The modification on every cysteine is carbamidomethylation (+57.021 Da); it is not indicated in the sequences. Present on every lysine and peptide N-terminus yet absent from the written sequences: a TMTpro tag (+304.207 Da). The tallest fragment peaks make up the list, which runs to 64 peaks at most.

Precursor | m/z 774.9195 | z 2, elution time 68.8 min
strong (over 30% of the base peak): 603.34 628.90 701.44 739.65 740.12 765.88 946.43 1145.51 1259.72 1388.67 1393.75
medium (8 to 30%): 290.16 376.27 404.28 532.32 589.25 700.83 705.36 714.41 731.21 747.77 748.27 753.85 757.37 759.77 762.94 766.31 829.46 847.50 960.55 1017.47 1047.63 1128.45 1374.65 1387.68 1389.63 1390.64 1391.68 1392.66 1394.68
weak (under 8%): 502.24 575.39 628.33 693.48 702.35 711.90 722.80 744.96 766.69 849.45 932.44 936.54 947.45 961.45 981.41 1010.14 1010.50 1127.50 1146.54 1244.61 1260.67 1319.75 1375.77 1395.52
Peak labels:
* 290.16 = y2 +DR
* 502.24 = y4 +PD
* 589.25 = y5 +S
* 849.45 = y7 +FI
* 946.43 = y8 +P
* 1017.47 = y9 +A
* 1145.51 = y10 +Q
* 404.28 = b1 +V
* 532.32 = b2 +Q
* 603.34 = b3 +A
* 847.50 = b5 +PF
* 960.55 = b6 +I
* 1047.63 = b7 +S
* 1259.72 = b9 +PD
* 1374.65 = b10 +D
* 1127.50 = y10-H2O
* 1128.45 = y10-NH3
* 829.46 = b5-H2O
* 376.27 = a1
* 575.39 = a3
* 765.88 = precursor-H2O^2
* 947.45 = y8 13C
* 961.45 = b6 13C
* 1146.54 = y10 13C
* 1260.67 = b9 13C
* 1375.77 = b10 13C
Assignment: VQAPFISPDDR (confidence 0.99)
Mods: only the fixed ones; Share of listed intensity explained: 44%; Backbone bonds with an ion: 9 of 10; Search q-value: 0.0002; Precursor neutral mass: 1547.824 Da; Order not shown by the fragments: P8-D9

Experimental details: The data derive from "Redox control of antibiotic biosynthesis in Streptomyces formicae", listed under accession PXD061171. Source species: Streptomyces formicae. Conditions of this sample: material: whole-cell biomass; medium: SFM agar; time: 5 days growth. The digest was prepared with trypsin. How were the spectra acquired? On Orbitrap Eclipse, using CID. Fragments were measured at unit resolution, so match them within 0.5 m/z.